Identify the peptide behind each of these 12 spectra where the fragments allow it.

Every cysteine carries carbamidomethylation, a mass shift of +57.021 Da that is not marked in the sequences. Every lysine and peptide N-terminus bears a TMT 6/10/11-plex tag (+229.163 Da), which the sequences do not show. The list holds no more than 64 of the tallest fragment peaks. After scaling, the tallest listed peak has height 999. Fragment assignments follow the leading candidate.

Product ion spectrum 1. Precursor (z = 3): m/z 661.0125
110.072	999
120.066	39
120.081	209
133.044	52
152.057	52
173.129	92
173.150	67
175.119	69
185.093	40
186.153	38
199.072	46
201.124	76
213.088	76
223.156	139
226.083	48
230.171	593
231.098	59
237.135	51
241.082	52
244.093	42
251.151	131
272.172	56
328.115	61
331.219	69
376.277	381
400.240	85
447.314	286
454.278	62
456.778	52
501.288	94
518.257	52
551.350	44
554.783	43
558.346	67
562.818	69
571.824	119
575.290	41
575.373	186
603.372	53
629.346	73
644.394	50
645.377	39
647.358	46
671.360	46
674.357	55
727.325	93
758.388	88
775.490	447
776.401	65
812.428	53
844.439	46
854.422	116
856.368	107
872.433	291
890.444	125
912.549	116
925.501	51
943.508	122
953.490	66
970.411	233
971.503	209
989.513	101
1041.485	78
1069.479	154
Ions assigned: 376.277 (y1 +K); 447.314 (y2 +A); 575.373 (y3 +Q); 775.490 (y5 +LS); 912.549 (y6 +H); 456.778 (y6^2); 331.219 (b1 +T); 727.325 (b4 +S[+79.9663]TQ); 856.368 (b5 +E); 970.411 (b6 +N); 1069.479 (b7 +V); 558.346 (y3-17); 644.394 (y4-18); 645.377 (y4-17); 400.240 (b2-98); 501.288 (b3-98); 629.346 (b4-98); 758.388 (b5-98); 872.433 (b6-98); 971.503 (b7-98); 554.783 (b8-98^2); 1041.485 (a7); 173.129 (internal LS-28); 201.124 (internal LS); 223.156 (internal HL-28); 226.083 (internal EN-18); 237.135 (internal VH); 244.093 (internal EN); 251.151 (internal HL); 110.072 (Imm-H); 230.171 (intact tag)
Assignment: TS[+79.9663]TQENVHLSQAK
Certainty: 80%
Alternatives: TST[+79.9663]QENVHLSQAK (20%)
The site of the modification is ambiguous.

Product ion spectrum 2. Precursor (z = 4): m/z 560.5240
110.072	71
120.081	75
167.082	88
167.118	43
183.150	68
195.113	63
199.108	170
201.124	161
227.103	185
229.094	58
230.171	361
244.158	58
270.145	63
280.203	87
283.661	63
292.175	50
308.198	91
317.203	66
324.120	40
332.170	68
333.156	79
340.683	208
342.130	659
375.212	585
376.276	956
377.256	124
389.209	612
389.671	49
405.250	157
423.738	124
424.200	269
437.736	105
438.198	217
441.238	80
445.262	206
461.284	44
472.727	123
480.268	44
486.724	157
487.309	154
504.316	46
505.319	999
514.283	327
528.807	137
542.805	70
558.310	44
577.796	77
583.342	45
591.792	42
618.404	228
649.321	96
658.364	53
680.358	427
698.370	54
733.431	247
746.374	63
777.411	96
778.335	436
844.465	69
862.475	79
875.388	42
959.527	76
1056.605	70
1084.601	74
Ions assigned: 376.276 (y1 +K); 505.319 (y2 +E); 618.404 (y3 +L); 733.431 (y4 +D); 862.475 (y5 +E); 959.527 (y6 +P); 480.268 (y6^2); 317.203 (b1 +S); 445.262 (b2 +Q); 487.309 (y2-18); 244.158 (y2-18^2); 844.465 (y5-18); 514.283 (b3-98); 778.335 (b5-98); 875.388 (b6-98); 308.198 (internal PPL); 324.120 (internal PED-18); 342.130 (internal PED); 405.250 (internal PPPL); 649.321 (internal PPLPED); 230.171 (intact tag)
Assignment: SQS[+79.9663]PS[+79.9663]PPPLPEDLEK
Certainty: 99%
Theoretical neutral mass: 2238.0628 Da
Bonds covered: 8 of 14

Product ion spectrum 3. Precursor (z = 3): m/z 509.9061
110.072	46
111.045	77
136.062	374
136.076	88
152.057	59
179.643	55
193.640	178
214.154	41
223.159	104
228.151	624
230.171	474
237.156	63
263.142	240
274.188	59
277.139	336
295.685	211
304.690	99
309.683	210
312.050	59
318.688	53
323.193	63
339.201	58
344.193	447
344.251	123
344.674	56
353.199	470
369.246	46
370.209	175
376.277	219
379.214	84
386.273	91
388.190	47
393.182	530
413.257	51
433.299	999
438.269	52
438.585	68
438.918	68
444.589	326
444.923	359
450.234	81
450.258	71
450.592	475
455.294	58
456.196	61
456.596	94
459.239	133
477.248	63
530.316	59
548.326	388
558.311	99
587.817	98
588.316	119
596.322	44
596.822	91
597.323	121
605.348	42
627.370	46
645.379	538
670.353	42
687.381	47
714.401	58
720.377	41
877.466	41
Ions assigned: 376.277 (y1 +K); 433.299 (y2 +G); 548.326 (y3 +D); 645.379 (y4 +P); 323.193 (y4^2); 386.273 (b1 +R); 193.640 (b1^2); 277.139 (b2^2 +S[+79.9663]); 530.316 (y3-18); 627.370 (y4-18); 714.401 (y5-98); 877.466 (y6-98); 455.294 (b2-98); 228.151 (b2-98^2); 309.683 (b3-98^2); 393.182 (b4-98^2); 477.248 (parent-98^3); 136.076 (Imm-Y); 230.171 (intact tag)
Assignment: RS[+79.9663]YS[+79.9663]PDGK
Certainty: 99%
Theoretical neutral mass: 1526.6937 Da
Bonds covered: 6 of 7

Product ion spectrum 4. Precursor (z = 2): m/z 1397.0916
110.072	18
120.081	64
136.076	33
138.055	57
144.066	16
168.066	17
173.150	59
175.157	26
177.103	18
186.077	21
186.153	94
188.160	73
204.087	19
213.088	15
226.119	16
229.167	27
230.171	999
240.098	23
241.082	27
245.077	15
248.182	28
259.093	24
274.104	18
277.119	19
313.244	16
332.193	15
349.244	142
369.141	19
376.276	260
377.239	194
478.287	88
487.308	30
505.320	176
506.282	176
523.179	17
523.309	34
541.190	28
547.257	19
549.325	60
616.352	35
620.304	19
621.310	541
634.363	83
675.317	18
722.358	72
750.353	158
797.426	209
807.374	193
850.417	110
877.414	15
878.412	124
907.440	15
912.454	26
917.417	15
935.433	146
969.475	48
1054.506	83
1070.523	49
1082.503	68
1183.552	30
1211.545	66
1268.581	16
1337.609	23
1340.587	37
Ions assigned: 376.276 (y1 +K); 505.320 (y2 +E); 634.363 (y3 +E); 797.426 (y4 +Y); 912.454 (y5 +D); 969.475 (y6 +G); 1070.523 (y7 +T); 377.239 (b1 +F); 506.282 (b2 +E); 621.310 (b3 +D); 750.353 (b4 +E); 807.374 (b5 +G); 878.412 (b6 +A); 935.433 (b7 +G); 1082.503 (b8 +F); 1211.545 (b9 +E); 1340.587 (b10 +E); 487.308 (y2-18); 616.352 (y3-18); 1268.581 (y9-98); 917.417 (b7-18); 349.244 (a1); 478.287 (a2); 722.358 (a4); 850.417 (a6); 907.440 (a7); 1054.506 (a8); 1183.552 (a9); 241.082 (internal EE-18); 245.077 (internal ED); 259.093 (internal EE); 274.104 (internal TGD); 277.119 (internal FE); 120.081 (Imm-F); 136.076 (Imm-Y); 230.171 (intact tag)
Assignment: FEDEGAGFEESS[+79.9663]ETGDYEEK
Certainty: 65%
Alternatives: FEDEGAGFEES[+79.9663]SETGDYEEK (35%)
The site of the modification is ambiguous.

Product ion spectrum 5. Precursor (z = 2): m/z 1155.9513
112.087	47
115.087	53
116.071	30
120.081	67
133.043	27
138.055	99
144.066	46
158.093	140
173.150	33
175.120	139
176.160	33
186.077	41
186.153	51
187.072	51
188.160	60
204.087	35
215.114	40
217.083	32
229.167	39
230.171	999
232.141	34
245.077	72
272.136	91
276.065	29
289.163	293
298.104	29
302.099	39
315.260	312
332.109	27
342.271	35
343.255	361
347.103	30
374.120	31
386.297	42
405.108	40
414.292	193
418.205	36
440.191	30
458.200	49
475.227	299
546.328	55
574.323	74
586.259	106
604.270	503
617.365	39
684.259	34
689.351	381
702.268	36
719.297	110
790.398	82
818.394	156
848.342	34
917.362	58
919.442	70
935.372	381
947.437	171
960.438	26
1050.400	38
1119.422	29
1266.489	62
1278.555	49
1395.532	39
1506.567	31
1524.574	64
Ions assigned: 175.120 (y1 +R); 232.141 (y2 +G); 289.163 (y3 +G); 418.205 (y4 +E); 475.227 (y5 +G); 604.270 (y6 +E); 719.297 (y7 +D); 848.342 (y8 +E); 935.372 (y9 +S); 1050.400 (y10 +D); 343.255 (b1 +I); 414.292 (b2 +A); 574.323 (b3 +C); 689.351 (b4 +D); 818.394 (b5 +E); 947.437 (b6 +E); 158.093 (y1-17); 215.114 (y2-17); 272.136 (y3-17); 458.200 (y5-17); 586.259 (y6-18); 702.268 (y7-17); 917.362 (y9-18); 1119.422 (y11-98); 1266.489 (y12-98); 1395.532 (y13-98); 1524.574 (y14-98); 1278.555 (b9-98); 315.260 (a1); 386.297 (a2); 546.328 (a3); 790.398 (a5); 919.442 (a6); 187.072 (internal EG); 217.083 (internal SE); 245.077 (internal DE); 276.065 (internal CD); 302.099 (internal DEG); 332.109 (internal DSE); 347.103 (internal ACD); 374.120 (internal DEE); 405.108 (internal CDE); 112.087 (Imm-R-17); 120.081 (Imm-F); 133.043 (Imm-C(cam)); 230.171 (intact tag)
Assignment: IACDEEFS[+79.9663]DSEDEGEGGR
Certainty: 99%
Theoretical neutral mass: 2309.8834 Da
Bonds covered: 16 of 17

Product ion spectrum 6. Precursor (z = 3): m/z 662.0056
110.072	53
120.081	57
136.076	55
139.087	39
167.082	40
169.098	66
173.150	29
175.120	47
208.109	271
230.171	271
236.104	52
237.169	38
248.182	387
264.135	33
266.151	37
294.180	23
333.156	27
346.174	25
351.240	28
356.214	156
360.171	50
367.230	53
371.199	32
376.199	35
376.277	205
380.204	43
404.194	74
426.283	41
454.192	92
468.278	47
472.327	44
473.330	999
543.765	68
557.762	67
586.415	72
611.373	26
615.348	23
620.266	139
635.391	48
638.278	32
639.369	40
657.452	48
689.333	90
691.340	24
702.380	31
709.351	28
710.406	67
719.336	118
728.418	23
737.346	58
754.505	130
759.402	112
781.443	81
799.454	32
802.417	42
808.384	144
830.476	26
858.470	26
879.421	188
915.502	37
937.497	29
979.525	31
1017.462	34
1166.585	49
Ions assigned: 376.277 (y1 +K); 473.330 (y2 +P); 237.169 (y2^2); 586.415 (y3 +I); 657.452 (y4 +A); 754.505 (y5 +P); 426.283 (y6^2 +P); 454.192 (b2 +GS[+79.9663]); 638.278 (b4 +PS); 737.346 (b5 +V); 808.384 (b6 +A); 879.421 (b7 +A); 356.214 (b2-98); 620.266 (b4-18); 639.369 (b5-98); 719.336 (b5-18); 710.406 (b6-98); 781.443 (b7-98); 709.351 (a5); 169.098 (internal PA); 266.151 (internal PPA); 230.171 (intact tag)
Assignment: GS[+79.9663]PSVAASS[+79.9663]PPAIPK
Certainty: 85%
Alternatives: GS[+79.9663]PSVAAS[+79.9663]SPPAIPK (10%)
The site of the modification is ambiguous.
Theoretical neutral mass: 1982.9885 Da
Bonds covered: 11 of 14

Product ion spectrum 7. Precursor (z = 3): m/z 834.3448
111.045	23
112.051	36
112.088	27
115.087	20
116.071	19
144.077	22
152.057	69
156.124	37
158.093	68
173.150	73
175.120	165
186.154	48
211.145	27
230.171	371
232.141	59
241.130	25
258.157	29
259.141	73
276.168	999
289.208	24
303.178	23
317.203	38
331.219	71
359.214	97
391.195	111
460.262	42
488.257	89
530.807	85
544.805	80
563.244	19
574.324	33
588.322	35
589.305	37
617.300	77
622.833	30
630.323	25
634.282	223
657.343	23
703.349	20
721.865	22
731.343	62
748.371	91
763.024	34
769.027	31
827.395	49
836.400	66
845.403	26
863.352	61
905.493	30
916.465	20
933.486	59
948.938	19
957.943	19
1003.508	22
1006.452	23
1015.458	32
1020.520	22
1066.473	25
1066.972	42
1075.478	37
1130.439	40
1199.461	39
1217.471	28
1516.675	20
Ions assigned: none made
Assignment: no confident match

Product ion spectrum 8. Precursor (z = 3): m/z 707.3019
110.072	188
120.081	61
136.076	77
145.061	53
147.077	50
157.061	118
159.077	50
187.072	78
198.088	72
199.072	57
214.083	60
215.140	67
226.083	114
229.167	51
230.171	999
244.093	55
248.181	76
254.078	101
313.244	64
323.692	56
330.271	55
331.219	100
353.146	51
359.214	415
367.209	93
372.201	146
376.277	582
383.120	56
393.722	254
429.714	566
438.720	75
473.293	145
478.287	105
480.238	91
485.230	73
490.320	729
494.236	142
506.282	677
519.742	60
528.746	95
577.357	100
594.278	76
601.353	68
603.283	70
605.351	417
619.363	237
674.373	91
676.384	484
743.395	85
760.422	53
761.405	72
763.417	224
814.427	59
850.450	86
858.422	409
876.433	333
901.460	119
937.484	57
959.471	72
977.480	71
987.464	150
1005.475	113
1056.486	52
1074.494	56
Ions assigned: 376.277 (y1 +K); 490.320 (y2 +N); 619.363 (y3 +E); 676.384 (y4 +G); 763.417 (y5 +S); 850.450 (y6 +S); 359.214 (b1 +E); 506.282 (b2 +F); 605.351 (b3 +V); 473.293 (y2-17); 601.353 (y3-18); 674.373 (b4-18); 761.405 (b5-98); 876.433 (b6-98); 1005.475 (b7-98); 331.219 (a1); 478.287 (a2); 577.357 (a3); 145.061 (internal SG); 159.077 (internal GE-28); 187.072 (internal GE); 226.083 (internal EN-18); 244.093 (internal EN); 120.081 (Imm-F); 230.171 (intact tag)
Assignment: EFVSS[+79.9663]DES[+79.9663]SSGENK
Certainty: 45%
Alternatives: EFVS[+79.9663]SDES[+79.9663]SSGENK (40%); EFVSS[+79.9663]DESS[+79.9663]SGENK (5%); EFVS[+79.9663]SDESS[+79.9663]SGENK (5%)
The site of the modification is ambiguous.

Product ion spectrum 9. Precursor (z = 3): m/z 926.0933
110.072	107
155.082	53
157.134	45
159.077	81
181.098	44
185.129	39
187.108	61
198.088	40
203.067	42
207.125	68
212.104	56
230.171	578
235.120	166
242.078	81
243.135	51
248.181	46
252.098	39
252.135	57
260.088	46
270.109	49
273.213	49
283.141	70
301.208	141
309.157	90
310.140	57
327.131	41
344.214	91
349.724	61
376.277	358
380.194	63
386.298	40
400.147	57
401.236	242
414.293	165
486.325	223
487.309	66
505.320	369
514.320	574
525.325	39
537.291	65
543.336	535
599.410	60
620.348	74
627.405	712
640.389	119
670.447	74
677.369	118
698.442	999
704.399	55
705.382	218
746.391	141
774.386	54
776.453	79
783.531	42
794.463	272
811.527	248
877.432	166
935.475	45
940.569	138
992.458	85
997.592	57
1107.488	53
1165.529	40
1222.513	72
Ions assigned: 376.277 (y1 +K); 505.320 (y2 +E); 620.348 (y3 +D); 677.369 (y4 +G); 344.214 (b1 +N); 401.236 (b2 +G); 514.320 (b3 +I); 627.405 (b4 +L); 698.442 (b5 +A); 811.527 (b6 +I); 940.569 (b7 +E); 997.592 (b8 +G); 487.309 (y2-18); 746.391 (y5-98); 877.432 (y6-98); 992.458 (y7-98); 1107.488 (y8-98); 1222.513 (y9-98); 486.325 (a3); 599.410 (a4); 670.447 (a5); 783.531 (a6); 157.134 (internal LA-28); 159.077 (internal GT); 185.129 (internal LA); 203.067 (internal SD); 242.078 (internal GSD-18); 243.135 (internal IE); 260.088 (internal GSD); 230.171 (intact tag)
Assignment: NGILAIEGTGSDVDDDMS[+79.9663]GDEK
Certainty: 99%
Theoretical neutral mass: 2775.2563 Da
Bonds covered: 12 of 21

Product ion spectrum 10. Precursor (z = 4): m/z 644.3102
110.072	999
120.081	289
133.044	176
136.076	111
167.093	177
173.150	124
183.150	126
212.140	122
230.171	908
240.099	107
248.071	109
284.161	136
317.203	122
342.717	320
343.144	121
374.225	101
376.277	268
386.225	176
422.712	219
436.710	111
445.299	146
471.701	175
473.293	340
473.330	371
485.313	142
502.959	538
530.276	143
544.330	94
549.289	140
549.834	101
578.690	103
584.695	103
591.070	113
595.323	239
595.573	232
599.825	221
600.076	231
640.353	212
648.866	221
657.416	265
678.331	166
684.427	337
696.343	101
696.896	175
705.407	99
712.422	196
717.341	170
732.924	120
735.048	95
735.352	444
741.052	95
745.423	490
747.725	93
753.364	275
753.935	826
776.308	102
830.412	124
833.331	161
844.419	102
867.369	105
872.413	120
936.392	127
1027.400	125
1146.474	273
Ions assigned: 376.277 (y1 +K); 473.330 (y2 +P); 657.416 (y4 +PS); 485.313 (y6^2 +RR); 549.834 (y7^2 +E); 317.203 (b1 +S); 776.308 (b4 +S[+79.9663]YE); 833.331 (b5 +G); 648.866 (y9-98^2); 705.407 (y10-98^2); 753.935 (y11-98^2); 386.225 (b2-98); 549.289 (b3-98); 678.331 (b4-98); 735.352 (b5-98); 872.413 (b6-98); 436.710 (b6-98^2); 110.072 (Imm-H); 136.076 (Imm-Y); 230.171 (intact tag)
Assignment: SS[+79.9663]YEGHPLS[+79.9663]EERRPSPK
Certainty: 80%
Alternatives: SS[+79.9663]YEGHPLSEERRPS[+79.9663]PK (10%); S[+79.9663]SYEGHPLS[+79.9663]EERRPSPK (5%)
The site of the modification is ambiguous.

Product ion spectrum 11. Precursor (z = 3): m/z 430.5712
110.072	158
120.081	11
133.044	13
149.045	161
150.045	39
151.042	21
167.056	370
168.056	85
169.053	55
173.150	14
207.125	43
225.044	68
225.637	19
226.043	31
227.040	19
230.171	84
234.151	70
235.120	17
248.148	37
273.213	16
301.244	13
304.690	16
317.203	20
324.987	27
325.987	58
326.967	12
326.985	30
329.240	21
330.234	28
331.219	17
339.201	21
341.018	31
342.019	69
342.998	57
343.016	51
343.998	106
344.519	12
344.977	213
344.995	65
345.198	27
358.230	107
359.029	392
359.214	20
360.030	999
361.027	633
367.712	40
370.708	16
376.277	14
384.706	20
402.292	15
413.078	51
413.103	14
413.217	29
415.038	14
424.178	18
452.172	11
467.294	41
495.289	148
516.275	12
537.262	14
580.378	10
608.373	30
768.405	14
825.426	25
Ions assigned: none made
Assignment: unidentified

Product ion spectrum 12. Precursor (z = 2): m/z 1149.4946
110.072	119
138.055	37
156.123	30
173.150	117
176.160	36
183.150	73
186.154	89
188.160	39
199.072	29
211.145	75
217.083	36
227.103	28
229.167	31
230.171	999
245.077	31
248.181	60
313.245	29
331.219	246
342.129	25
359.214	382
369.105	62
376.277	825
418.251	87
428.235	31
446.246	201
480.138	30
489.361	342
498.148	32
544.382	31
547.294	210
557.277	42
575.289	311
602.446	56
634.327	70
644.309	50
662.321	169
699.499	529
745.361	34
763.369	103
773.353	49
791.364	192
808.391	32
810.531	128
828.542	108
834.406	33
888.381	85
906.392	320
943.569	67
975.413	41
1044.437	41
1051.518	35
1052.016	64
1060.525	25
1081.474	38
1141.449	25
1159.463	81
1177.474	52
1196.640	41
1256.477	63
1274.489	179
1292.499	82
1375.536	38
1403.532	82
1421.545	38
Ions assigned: 376.277 (y1 +K); 489.361 (y2 +I); 602.446 (y3 +L); 699.499 (y4 +P); 828.542 (y5 +E); 943.569 (y6 +D); 359.214 (b1 +E); 446.246 (b2 +S); 575.289 (b3 +E); 662.321 (b4 +S); 791.364 (b5 +E); 906.392 (b6 +D); 810.531 (y5-18); 428.235 (b2-18); 557.277 (b3-18); 644.309 (b4-18); 773.353 (b5-18); 888.381 (b6-18); 975.413 (b7-98); 331.219 (a1); 418.251 (a2); 547.294 (a3); 634.327 (a4); 763.369 (a5); 183.150 (internal PL-28); 199.072 (internal SE-18); 211.145 (internal PL); 217.083 (internal SE); 227.103 (internal EP); 245.077 (internal ED); 342.129 (internal DEP); 230.171 (intact tag)
Assignment: ESESEDS[+79.9663]S[+79.9663]DDEPLIK
Certainty: 99%
Theoretical neutral mass: 2296.9643 Da
Bonds covered: 12 of 14

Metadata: Species: Mus musculus.